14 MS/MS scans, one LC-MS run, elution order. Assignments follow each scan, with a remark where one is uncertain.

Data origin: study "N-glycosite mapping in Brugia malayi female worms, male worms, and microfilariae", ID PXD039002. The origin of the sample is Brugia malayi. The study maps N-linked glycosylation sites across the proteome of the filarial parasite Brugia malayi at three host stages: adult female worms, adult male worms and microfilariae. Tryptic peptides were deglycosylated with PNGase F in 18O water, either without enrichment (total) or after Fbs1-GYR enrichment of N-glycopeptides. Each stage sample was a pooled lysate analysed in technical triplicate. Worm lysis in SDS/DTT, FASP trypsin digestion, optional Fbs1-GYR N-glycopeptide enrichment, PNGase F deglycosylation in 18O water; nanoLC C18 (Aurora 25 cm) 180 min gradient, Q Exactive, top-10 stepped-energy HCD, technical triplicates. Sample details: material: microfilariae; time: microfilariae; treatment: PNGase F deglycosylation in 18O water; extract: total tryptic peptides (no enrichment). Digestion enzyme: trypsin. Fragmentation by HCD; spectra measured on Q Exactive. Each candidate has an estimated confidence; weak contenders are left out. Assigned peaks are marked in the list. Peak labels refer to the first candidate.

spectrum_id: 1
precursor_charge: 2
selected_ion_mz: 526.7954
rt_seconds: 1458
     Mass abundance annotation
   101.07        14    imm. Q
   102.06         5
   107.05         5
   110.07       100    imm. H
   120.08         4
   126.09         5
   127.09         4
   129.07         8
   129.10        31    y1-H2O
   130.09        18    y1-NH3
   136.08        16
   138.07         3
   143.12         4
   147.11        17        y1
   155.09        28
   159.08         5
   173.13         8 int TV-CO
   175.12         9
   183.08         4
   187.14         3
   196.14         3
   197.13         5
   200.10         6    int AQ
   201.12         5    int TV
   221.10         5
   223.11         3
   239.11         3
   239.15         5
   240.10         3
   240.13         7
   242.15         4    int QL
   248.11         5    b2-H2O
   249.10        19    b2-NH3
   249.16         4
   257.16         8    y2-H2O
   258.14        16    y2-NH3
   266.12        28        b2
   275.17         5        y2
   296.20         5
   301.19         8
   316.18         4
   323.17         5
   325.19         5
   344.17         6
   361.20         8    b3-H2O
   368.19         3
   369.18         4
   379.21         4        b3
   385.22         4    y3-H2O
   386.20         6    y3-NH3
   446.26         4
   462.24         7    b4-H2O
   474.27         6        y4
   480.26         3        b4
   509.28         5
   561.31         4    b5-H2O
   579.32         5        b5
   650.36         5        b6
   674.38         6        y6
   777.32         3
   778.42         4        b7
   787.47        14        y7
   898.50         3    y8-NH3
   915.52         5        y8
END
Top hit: HQLTVAQQK
Probability correct: 99%
Calculated mass: 1051.5774 Da
Error: -1.1 ppm
Intensity explained: 66%
Bond coverage: 8 of 8

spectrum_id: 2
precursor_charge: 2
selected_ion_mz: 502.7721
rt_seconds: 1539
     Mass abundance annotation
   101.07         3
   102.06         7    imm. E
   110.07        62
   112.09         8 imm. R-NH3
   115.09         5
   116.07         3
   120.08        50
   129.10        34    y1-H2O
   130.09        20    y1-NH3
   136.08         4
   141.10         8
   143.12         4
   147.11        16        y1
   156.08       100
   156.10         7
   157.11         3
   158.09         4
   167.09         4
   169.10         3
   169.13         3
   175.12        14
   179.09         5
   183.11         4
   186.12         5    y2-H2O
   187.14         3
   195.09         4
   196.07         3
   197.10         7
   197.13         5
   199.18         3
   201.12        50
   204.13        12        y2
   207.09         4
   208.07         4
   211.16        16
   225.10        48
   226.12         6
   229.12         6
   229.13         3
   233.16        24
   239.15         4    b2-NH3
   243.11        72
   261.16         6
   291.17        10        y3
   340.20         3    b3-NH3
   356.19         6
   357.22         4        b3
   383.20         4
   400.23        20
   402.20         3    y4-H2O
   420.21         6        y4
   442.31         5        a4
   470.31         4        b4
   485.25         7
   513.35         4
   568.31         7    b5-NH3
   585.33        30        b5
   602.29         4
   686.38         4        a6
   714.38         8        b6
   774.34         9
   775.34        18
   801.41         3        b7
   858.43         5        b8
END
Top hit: RVTIDESGK
Probability correct: 99%
Calculated mass: 1003.5298 Da
Error: -0.2 ppm
Intensity explained: 24%
Bond coverage: 6 of 8

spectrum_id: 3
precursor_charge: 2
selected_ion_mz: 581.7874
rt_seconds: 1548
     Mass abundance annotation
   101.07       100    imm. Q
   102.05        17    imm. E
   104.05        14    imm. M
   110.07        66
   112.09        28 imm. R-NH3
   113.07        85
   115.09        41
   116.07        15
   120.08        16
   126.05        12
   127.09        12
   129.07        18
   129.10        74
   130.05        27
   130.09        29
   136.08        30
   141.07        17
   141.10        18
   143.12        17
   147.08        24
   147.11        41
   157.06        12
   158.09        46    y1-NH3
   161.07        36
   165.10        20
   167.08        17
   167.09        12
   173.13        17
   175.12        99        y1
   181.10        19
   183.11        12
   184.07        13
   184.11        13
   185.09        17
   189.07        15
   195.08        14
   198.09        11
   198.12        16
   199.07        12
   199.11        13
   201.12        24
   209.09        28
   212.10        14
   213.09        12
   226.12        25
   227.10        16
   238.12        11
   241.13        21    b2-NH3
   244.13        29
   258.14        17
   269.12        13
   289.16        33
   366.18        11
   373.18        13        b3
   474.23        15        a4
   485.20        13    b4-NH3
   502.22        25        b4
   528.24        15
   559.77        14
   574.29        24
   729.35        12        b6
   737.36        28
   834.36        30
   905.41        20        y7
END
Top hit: TRDEVQQMR
Probability correct: 70%

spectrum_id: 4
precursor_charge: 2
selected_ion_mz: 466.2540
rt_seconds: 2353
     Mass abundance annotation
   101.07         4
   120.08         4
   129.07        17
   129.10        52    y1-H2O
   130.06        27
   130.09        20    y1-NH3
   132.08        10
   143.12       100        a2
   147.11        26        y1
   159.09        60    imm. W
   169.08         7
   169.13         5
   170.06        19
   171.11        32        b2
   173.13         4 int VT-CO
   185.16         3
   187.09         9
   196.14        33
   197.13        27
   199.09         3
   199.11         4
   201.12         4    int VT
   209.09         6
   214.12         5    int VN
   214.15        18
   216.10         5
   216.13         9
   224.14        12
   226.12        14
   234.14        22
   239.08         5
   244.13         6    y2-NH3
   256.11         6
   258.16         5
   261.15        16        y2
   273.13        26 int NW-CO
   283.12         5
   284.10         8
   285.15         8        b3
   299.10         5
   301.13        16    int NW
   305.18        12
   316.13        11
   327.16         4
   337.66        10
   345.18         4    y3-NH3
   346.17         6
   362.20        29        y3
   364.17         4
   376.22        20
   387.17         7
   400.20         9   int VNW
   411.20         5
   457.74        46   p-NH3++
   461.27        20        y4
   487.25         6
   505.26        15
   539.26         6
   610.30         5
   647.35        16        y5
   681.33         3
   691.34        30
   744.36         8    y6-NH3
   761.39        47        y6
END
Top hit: AVNWVTNK
Probability correct: 99%
Calculated mass: 930.4923 Da
Error: +1.2 ppm
Intensity explained: 56%
Bond coverage: 6 of 7
Looks chimeric with: QIWEAASK (2+, m/z 466.74): 234.14 is y2; 305.18 is y3; 376.22 is y4; 505.26 is y5; 691.34 is y6

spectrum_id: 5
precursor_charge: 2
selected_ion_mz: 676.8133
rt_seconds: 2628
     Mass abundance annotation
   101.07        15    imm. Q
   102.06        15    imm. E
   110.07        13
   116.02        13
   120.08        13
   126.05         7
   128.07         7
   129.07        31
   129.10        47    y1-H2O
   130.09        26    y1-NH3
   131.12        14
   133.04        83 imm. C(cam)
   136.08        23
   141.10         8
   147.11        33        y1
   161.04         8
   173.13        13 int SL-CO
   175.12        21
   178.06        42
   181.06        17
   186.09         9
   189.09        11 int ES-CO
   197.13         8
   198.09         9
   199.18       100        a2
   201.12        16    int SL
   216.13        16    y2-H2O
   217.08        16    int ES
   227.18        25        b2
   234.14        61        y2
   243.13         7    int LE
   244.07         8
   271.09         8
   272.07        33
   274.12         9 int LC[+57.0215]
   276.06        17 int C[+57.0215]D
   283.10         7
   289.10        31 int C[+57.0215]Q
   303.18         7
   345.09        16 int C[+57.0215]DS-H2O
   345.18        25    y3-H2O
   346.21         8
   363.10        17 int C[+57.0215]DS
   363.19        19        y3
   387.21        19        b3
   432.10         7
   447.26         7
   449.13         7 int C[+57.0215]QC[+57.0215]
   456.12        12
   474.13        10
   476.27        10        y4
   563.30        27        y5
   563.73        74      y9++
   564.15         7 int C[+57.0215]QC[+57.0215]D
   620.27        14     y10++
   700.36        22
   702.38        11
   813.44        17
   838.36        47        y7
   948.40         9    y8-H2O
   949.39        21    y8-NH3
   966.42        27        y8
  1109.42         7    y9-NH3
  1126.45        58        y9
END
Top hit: LLC[+57.0215]QC[+57.0215]DSLESK
Probability correct: 99%
Calculated mass: 1351.6112 Da
Error: +0.6 ppm
Intensity explained: 70%
Bond coverage: 9 of 10

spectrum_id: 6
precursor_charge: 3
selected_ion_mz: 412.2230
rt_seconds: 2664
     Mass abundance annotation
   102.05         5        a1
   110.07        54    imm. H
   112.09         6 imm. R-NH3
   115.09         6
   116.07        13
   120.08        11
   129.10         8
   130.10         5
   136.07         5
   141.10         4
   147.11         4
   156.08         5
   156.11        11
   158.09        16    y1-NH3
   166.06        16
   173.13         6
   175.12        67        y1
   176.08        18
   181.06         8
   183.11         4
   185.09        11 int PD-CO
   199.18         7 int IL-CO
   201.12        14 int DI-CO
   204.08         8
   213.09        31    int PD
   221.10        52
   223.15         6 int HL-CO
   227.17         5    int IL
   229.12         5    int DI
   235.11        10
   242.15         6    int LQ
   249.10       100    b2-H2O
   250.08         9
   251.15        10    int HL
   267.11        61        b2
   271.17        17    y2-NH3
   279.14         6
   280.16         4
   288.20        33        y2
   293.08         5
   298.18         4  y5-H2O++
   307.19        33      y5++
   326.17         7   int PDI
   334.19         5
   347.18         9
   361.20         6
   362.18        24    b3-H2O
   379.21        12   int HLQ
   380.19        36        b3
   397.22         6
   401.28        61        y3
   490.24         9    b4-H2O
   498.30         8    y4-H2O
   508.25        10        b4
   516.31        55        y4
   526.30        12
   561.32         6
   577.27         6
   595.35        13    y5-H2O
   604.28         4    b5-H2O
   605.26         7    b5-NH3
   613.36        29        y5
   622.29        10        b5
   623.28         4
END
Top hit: EHLQNPDILR
Probability correct: 99%
Calculated mass: 1233.6466 Da
Error: +0.5 ppm
Intensity explained: 74%
Bond coverage: 8 of 9

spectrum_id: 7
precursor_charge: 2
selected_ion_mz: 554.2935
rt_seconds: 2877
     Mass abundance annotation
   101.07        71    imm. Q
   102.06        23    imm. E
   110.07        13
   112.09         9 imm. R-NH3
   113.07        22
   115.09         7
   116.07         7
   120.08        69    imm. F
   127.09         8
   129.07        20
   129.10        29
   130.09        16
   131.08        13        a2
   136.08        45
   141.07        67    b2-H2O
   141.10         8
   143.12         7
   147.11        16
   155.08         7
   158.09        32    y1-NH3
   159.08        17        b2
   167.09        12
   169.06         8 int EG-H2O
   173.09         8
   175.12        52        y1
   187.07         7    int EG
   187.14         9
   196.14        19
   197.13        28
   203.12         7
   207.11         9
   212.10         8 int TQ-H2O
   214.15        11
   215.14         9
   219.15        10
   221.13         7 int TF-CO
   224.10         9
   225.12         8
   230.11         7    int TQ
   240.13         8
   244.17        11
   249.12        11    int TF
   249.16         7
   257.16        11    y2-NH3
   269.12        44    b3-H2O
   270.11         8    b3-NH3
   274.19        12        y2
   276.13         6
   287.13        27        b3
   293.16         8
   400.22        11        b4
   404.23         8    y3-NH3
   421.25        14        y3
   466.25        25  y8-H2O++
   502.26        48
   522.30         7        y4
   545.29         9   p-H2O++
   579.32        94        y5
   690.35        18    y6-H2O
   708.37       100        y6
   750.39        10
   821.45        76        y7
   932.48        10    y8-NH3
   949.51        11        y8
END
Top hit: GTQIEGTFVR
Probability correct: 99%
Calculated mass: 1106.5720 Da
Error: +0.4 ppm
Intensity explained: 67%
Bond coverage: 8 of 9

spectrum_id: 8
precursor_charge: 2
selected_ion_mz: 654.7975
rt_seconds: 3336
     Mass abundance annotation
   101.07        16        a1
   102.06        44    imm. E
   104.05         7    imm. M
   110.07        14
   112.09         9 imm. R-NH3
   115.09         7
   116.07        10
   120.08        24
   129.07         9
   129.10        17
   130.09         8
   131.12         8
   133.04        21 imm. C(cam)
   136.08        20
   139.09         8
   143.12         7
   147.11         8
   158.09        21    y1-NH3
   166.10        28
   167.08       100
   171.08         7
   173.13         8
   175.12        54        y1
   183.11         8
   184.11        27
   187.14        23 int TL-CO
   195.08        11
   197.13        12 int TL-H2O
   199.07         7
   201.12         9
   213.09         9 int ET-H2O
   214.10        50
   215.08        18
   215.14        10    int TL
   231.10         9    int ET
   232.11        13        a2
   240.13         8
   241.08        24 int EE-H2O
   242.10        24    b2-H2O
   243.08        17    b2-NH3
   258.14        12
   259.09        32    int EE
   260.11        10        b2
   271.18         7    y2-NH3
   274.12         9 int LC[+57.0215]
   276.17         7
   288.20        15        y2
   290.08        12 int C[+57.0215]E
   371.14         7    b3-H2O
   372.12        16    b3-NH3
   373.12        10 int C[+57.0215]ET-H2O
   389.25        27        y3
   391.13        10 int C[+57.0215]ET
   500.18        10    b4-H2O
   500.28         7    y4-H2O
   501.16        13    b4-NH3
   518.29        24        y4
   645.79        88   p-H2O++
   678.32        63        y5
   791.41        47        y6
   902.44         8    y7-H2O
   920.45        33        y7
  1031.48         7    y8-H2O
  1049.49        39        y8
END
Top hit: QMEELC[+57.0215]ETLR
Probability correct: 99%
Calculated mass: 1307.5850 Da
Error: -3.5 ppm
Intensity explained: 65%
Bond coverage: 8 of 9

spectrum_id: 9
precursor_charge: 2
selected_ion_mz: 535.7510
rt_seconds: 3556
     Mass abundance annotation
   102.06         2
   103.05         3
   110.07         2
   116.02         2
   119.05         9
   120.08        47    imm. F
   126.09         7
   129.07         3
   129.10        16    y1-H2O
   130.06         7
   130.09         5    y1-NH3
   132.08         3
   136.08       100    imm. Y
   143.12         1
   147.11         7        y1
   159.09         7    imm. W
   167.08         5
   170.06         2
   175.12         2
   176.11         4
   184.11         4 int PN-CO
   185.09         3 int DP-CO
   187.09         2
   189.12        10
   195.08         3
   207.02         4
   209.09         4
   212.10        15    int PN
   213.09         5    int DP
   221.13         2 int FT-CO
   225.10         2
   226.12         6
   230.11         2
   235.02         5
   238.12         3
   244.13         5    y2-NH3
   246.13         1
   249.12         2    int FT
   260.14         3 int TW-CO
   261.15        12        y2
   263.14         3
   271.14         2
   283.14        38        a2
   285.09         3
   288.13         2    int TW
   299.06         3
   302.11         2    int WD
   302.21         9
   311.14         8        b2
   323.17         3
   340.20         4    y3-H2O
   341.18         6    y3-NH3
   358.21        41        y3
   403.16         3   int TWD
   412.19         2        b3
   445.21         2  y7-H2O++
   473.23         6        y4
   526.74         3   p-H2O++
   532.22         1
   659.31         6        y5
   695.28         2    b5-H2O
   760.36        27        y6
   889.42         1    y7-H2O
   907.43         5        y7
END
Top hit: YFTWDPNK
Probability correct: 99%
Calculated mass: 1069.4869 Da
Error: +0.5 ppm
Intensity explained: 77%
Bond coverage: 7 of 7

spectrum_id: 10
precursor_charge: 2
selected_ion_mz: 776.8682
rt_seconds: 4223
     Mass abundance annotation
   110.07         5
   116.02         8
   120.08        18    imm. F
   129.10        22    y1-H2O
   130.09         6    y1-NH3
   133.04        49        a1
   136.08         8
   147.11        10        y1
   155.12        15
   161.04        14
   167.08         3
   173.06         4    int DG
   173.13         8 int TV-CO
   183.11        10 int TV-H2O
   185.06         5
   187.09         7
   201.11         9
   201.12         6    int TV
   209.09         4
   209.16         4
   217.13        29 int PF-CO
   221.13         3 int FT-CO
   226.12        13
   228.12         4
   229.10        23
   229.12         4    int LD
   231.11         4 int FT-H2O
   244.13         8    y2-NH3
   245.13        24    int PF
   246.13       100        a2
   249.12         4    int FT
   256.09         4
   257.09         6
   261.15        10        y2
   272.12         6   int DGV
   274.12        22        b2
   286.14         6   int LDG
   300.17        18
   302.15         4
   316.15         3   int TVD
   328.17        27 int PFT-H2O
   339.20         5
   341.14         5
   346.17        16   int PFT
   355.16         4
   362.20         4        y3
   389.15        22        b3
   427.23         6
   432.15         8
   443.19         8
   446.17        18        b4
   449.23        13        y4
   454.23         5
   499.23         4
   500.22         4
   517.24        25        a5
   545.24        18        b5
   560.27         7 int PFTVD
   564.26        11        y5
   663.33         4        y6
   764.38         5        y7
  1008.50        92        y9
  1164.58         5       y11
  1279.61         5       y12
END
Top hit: C[+57.0215]LDGVPFTVDSTNK
Probability correct: 99%
Calculated mass: 1551.7239 Da
Error: -1.3 ppm
Intensity explained: 76%
Bond coverage: 11 of 13

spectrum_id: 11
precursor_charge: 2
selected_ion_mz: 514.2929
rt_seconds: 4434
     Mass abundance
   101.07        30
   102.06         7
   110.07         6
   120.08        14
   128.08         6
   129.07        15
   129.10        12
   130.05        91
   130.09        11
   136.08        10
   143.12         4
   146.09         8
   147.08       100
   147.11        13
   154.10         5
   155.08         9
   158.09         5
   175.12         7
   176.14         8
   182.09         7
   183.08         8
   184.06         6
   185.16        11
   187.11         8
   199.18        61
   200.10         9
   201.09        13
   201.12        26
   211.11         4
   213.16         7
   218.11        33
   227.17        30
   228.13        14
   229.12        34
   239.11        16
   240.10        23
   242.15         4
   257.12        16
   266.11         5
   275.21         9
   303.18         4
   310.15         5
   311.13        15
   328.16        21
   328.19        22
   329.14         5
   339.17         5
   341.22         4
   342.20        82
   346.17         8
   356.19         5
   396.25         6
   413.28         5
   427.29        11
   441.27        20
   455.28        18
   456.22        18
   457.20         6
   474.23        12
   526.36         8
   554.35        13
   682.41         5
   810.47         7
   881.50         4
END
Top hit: none found

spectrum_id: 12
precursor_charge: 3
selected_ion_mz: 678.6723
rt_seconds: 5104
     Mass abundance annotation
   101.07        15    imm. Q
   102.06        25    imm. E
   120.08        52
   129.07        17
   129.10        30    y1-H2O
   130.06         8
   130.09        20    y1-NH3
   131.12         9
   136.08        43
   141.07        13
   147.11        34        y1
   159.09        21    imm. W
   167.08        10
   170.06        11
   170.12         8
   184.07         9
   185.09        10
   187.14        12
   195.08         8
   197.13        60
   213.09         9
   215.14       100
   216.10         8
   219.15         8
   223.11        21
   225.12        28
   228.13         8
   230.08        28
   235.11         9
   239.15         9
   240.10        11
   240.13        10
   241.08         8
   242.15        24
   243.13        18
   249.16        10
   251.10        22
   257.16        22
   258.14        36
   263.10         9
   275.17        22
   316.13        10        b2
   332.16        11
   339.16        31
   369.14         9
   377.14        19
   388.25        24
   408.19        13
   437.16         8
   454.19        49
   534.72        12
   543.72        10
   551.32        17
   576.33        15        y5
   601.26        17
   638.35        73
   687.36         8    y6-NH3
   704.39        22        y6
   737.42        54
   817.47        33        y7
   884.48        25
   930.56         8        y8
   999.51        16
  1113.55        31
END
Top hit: WEEQEAETTLLQNTTLK
Probability correct: 90%
Calculated mass: 2032.9953 Da
Error: -0.1 ppm
Intensity explained: 18%
Bond coverage: 6 of 16

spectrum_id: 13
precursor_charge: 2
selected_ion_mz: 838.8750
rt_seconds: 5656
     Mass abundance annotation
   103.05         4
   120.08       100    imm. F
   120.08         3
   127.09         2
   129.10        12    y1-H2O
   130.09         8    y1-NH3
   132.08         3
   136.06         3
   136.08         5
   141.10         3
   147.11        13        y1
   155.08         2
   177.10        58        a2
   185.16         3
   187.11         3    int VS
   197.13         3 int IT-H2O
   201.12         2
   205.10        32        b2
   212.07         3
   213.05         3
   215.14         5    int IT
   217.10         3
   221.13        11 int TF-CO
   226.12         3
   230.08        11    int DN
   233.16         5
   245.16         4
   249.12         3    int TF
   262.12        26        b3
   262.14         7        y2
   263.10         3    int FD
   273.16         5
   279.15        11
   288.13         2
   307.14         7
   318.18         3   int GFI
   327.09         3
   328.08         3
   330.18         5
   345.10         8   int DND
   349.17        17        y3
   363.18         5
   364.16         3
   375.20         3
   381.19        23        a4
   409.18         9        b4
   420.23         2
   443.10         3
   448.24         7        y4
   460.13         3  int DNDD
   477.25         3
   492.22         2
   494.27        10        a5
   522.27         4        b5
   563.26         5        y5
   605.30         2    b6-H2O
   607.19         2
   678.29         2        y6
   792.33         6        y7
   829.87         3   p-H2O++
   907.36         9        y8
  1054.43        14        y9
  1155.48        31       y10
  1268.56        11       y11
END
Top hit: GFGFITFDNDDVSDK
Probability correct: 99%
Calculated mass: 1675.7366 Da
Error: -0.7 ppm
Intensity explained: 80%
Bond coverage: 13 of 14

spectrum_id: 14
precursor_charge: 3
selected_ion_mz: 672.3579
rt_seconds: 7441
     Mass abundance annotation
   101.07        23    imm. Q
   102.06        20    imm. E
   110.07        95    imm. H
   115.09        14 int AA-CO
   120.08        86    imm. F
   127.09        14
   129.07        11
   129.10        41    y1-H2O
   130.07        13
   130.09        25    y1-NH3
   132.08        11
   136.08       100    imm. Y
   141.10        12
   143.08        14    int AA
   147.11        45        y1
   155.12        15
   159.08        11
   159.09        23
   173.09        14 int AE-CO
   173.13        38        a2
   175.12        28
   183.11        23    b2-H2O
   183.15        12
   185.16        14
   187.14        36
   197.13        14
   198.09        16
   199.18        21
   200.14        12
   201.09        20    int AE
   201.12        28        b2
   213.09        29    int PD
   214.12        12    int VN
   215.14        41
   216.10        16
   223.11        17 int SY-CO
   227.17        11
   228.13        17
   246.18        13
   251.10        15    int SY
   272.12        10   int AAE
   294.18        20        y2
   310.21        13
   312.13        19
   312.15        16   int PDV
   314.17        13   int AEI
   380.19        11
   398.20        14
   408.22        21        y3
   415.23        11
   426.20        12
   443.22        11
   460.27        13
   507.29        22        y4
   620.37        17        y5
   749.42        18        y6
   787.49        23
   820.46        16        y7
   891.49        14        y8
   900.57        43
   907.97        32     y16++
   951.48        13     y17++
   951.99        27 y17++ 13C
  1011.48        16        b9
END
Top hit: LSYAQHPDVIAAEIVNFK
Probability correct: 99%
Calculated mass: 2014.0524 Da
Error: -0.3 ppm
Intensity explained: 63%
Bond coverage: 11 of 17
Looks chimeric with: GGTNIITLLDVVK (2+, m/z 671.90): 216.10 is b3; 246.18 is y2; 443.22 is b5; 460.27 is y4; 787.49 is y7; 900.57 is y8